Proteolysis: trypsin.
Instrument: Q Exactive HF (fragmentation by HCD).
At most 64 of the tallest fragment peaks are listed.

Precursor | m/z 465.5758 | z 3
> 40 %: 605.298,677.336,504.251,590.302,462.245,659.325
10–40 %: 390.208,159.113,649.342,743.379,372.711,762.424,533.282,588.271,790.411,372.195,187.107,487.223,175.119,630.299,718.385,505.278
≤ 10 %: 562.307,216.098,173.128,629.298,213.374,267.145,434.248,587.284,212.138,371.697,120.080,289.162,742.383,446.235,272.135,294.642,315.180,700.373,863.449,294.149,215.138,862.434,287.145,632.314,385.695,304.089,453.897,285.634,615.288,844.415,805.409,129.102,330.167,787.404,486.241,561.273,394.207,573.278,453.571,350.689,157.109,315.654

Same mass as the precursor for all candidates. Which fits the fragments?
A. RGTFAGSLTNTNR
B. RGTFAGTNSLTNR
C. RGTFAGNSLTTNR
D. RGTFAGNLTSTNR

Option A: RGTFAGSLTNTNR. A count of matched b and y ions gives 16 for A, 10 for B, 10 for C and 10 for D.

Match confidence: 0.99
Peak labels:
  120.080 F immonium
  157.109 y1-H2O
  175.119 y1
  215.138 internal LT
  216.098 internal TN
  267.145 b5 2+
  272.135 y2-NH3
  287.145 b6-NH3 2+
  289.162 y2
  294.149 y5-H2O 2+
  294.642 y5-NH3 2+
  315.180 b3
  330.167 b7-H2O 2+
  350.689 y6-H2O 2+
  372.195 y3-H2O
  390.208 y3
  394.207 y7-H2O 2+
  434.248 a4
  446.235 b9 2+
  462.245 b4
  486.241 y4-H2O
  487.223 y4-NH3
  504.251 y4
  533.282 b5
  562.307 a6
  573.278 b6-NH3
  587.284 y5-H2O
  588.271 y5-NH3
  590.302 b6
  605.298 y5
  649.342 a7
  659.325 b7-H2O
  677.336 b7
  700.373 y6-H2O
  718.385 y6
  762.424 a8
  787.404 y7-H2O
  790.411 b8
  805.409 y7
  844.415 y8-H2O
  862.434 y8